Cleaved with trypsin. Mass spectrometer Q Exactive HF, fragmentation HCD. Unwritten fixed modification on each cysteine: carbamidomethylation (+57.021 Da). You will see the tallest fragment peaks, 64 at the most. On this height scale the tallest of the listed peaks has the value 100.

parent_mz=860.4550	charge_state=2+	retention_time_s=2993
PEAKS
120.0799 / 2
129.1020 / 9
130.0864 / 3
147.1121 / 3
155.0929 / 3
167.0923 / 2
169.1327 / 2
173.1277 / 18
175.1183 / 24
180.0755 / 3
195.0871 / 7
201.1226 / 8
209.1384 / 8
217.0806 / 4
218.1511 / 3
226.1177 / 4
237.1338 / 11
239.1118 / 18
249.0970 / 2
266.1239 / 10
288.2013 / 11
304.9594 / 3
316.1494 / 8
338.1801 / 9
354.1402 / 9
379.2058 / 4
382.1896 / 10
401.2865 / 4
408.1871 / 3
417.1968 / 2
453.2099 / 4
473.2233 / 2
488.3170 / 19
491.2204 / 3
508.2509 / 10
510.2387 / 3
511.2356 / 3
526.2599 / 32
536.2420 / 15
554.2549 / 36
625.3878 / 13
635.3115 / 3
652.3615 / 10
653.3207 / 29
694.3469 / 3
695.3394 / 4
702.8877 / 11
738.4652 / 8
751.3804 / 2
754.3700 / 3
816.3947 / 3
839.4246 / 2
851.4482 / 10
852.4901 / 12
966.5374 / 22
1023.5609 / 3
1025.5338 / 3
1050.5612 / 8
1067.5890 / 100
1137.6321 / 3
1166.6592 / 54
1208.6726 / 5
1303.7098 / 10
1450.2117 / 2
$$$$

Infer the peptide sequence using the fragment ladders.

The uncharged mass of the precursor at m/z 860.4550 (2+) is 1718.895 Da.

The y ions, taken from the C-terminus, build up from water plus a proton (19.018):
y1 175.1183: +156.1005 = R
y2 288.2013: +113.0830 = L/I
y3 401.2865: +113.0852 = L/I
y4 488.3170: +87.0305 = S
y6 738.4652: +250.1482 = a gap, perhaps H + L/I
y7 852.4901: +114.0249 = N
y8 966.5374: +114.0473 = N
y9 1067.5890: +101.0516 = T
y10 1166.6592: +99.0702 = V
y11 1303.7098: +137.0506 = H
Between the last y ion and the whole peptide (MH+): 416.19 = a stretch of undetermined residues

b ladder, starting at 1.007 for a proton, read from the N-terminus:
b2 201.1226: +200.1153 = a gap, perhaps L/I + S, or T + V
b3 316.1494: +115.0268 = D
b4 417.1968: +101.0474 = T
b5 554.2549: +137.0581 = H
b6 653.3207: +99.0658 = V
b7 754.3700: +101.0493 = T

These singly charged ions give only part of the sequence: <gap 200.1153>DTHVTNN<gap 250.1482>SLLR. Any L could be I.

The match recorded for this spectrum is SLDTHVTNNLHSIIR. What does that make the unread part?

200.1153 = SL (calculated 200.116)
250.1482 = LH (calculated 250.143)
The peptide's calculated mass is 1718.906 Da.

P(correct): 0.99
Fragment matches:
a2	173.1277
y1	175.1183
b2	201.1226
internal HV-CO	209.1384
internal DT	217.0806
internal HV	237.1338
internal TH	239.1118
y2	288.2013
b3	316.1494
internal THV	338.1801
internal DTH	354.1402
y3	401.2865
b4	417.1968
internal DTHV	453.2099
y4	488.3170
a5	526.2599
b5-H2O	536.2420
b5	554.2549
b6-H2O	635.3115
y11++	652.3615
b6	653.3207
y12++	702.8877
y6	738.4652
b7	754.3700
precursor-H2O++	851.4482
y7	852.4901
y8	966.5374
y9-NH3	1050.5612
y9	1067.5890
y10	1166.6592
y11	1303.7098